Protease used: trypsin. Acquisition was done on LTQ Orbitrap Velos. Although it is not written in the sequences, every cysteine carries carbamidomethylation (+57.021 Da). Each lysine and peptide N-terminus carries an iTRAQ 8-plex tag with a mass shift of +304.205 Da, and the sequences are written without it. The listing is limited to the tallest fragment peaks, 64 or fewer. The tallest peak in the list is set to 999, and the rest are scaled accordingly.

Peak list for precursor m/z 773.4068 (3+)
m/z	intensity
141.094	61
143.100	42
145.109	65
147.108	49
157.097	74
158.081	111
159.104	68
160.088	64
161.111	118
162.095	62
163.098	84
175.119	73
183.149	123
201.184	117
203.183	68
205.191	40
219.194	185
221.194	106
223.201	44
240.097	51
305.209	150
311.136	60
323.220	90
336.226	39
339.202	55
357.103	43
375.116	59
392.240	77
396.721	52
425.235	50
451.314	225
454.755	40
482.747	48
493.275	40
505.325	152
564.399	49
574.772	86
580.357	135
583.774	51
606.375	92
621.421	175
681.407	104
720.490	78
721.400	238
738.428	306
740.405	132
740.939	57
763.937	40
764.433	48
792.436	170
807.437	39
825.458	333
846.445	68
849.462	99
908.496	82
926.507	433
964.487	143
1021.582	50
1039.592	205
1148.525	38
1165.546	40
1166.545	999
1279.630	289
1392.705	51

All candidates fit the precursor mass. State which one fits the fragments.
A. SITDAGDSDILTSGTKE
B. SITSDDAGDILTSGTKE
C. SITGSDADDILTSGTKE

The answer is A. The counts of b and y ions that match are 16 for A, 12 for B and 12 for C.

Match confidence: 0.99
Peaks accounted for: b9+ 1166.545; y6+ 926.507; y5+ 825.458; y4+ 738.428; b10+ 1279.630; b4+ 721.400; y7+ 1039.592; b5+ 792.436; b2+ 505.325; cleaved tag 305.209; b7+ 964.487; y2+ 580.357; y3+ 681.407; b6+ 849.462; b3+ 606.375; y6-H2O+ 908.496; b1+ 392.240; internal GDSD 375.116; b11+ 1392.705; y7-H2O+ 1021.582; y6-H2O++ 454.755; b9-H2O+ 1148.525